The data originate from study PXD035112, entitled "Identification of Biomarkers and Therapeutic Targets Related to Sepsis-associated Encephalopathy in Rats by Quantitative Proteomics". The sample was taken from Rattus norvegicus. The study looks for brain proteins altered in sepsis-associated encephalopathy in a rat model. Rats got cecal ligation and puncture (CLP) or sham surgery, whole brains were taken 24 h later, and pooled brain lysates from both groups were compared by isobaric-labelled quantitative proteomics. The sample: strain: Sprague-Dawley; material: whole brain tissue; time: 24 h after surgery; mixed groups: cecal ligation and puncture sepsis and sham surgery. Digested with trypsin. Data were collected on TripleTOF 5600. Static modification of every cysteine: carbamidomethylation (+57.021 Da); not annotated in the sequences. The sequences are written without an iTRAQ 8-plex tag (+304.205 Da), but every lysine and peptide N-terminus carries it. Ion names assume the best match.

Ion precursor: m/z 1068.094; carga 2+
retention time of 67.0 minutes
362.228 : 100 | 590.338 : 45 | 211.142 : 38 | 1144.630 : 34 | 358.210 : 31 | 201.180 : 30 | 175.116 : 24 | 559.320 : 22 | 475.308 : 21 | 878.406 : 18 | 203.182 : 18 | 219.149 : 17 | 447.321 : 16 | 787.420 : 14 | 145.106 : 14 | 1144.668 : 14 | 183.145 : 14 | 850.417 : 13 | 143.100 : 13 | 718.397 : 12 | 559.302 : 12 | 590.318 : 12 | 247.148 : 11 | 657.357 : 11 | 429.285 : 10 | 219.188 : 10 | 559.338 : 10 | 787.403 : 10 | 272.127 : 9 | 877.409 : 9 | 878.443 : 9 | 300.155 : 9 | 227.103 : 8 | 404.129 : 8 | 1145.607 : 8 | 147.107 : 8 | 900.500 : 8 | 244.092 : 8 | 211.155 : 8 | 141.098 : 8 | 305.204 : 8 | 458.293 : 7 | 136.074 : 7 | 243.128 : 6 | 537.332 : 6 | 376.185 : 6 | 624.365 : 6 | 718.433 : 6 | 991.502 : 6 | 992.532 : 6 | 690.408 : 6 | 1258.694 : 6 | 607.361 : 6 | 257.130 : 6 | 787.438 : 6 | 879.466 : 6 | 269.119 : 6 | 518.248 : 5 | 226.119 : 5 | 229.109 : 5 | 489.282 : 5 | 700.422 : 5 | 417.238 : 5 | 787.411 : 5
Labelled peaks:
y1: 175.116
internal VEA: 300.155
internal PLF: 358.210
b1: 362.228
internal FVE: 376.185
y3: 417.238
a2: 447.321
b2: 475.308
y5: 559.320
b3: 590.338
internal PLFVEA: 657.357
b4: 718.397
y7: 787.438
b5: 878.443
b6: 991.502
y10: 1144.630
Shortlist:
  GIDQCIPLFVEAALER (confident)
Elemental formula: C88[13C]7H155N24[15N]O28S | Monoisotopic mass: 2134.1399 Da | Intensity explained: 43% | Order taken from the database: P7-F9, V10-E11, L14-E15